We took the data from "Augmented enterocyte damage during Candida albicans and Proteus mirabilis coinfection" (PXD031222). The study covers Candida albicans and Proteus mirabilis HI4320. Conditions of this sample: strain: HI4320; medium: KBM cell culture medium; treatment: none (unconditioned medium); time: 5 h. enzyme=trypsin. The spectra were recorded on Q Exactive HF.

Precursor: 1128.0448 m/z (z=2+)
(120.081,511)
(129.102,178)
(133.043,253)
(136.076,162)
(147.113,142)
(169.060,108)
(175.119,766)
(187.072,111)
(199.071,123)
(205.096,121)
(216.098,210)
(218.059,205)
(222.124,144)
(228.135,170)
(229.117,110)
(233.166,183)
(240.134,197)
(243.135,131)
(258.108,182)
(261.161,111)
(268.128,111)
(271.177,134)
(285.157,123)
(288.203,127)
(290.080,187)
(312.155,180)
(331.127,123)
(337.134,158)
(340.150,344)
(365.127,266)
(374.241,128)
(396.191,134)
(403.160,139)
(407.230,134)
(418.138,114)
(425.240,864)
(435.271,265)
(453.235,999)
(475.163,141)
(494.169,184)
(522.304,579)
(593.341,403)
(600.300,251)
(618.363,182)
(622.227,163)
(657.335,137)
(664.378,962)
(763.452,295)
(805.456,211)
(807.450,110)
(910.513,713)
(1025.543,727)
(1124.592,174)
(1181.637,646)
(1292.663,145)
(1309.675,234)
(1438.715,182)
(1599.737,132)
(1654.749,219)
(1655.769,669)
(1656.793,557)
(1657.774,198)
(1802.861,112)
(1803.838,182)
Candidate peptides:
1) (pyro)-QDLIFGC(cam)EQGVDFVAASFIR (0.99)
PTMs: cyclisation to pyroglutamate on the N-terminus and carbamidomethylation on C7
Chemical formula: C102H151N25O31S
Monoisotopic mass: 2254.0729 Da
Matched intensity: 71%
Bond coverage: 13 of 19
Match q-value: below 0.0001
Source protein: Pyruvate kinase (pykF, B4EWN5)
Location: 176-195
Species: Proteus mirabilis
Observed mass: 2254.075 Da
Order taken from the database: Q1-L3, G6-Q9, G10-V11
Identified fragments:
175.12 → y1+
288.20 → y2+
435.27 → y3+
522.30 → y4+
593.34 → y5+
664.38 → y6+
763.45 → y7+
910.51 → y8+
1025.54 → y9+
1181.64 → y11+
1655.77 → y15+
1802.86 → y16+
340.15 → b3+
453.24 → b4+
600.30 → b5+
271.18 → y2-NH3+
1292.66 → y12-NH3+
199.07 → a2+
312.16 → a3+
425.24 → a4+
205.10 → int(FG)
218.06 → int(GC(cam))
229.12 → int(DL)
233.17 → int(IF-CO)
258.11 → int(EQ)
261.16 → int(IF)
285.16 → int(QGV)
290.08 → int(C(cam)E)
365.13 → int(FGC(cam))
374.24 → int(LIF)
418.14 → int(C(cam)EQ)
475.16 → int(GC(cam)EQ)
494.17 → int(FGC(cam)E)
120.08 → Imm-F
133.04 → Imm-C(cam)